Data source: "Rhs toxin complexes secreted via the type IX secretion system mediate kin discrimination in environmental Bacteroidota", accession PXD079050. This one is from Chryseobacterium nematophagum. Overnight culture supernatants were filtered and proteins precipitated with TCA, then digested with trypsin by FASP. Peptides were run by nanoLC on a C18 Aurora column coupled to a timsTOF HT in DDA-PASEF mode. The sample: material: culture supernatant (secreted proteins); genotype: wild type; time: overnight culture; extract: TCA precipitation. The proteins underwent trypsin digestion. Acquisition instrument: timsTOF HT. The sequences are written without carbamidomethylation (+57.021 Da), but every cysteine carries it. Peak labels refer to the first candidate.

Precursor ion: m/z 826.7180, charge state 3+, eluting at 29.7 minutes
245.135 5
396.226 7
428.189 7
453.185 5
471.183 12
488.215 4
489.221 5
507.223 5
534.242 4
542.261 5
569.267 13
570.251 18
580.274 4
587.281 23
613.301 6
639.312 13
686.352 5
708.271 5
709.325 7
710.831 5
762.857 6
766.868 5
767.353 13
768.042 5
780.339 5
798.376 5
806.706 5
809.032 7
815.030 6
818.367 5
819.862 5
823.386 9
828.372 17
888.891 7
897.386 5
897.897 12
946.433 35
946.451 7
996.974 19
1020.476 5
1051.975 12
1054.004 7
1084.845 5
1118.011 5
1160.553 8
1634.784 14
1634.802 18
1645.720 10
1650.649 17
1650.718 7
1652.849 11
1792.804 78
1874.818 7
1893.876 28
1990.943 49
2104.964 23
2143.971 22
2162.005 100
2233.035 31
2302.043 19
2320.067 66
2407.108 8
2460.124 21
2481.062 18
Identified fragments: 639.312 -> y6, 709.325 -> y13++, 1645.720 -> y15 +NN, 1792.804 -> y16 +F, 946.433 -> y17++ +V, 1990.943 -> y18 +V, 2104.964 -> y19 +N, 2162.005 -> y20 +G, 2233.035 -> y21 +A, 2320.067 -> y22 +S, 1160.553 -> y22++, 2407.108 -> y23 +S, 488.215 -> b6, 587.281 -> b7 +V, 686.352 -> b8 +V, 897.386 -> y9-NH3, 1874.818 -> y17-NH3, 2143.971 -> y20-H2O, 2302.043 -> y22-H2O, 471.183 -> b6-NH3, 569.267 -> b7-H2O, 570.251 -> b7-NH3
Matches: {"ASSAGNVVFNNSMRESSTGASYNK": 0.90}
Modifications: none
Theoretical neutral mass: 2477.1241 Da
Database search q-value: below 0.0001
Neutral mass: 2477.132 Da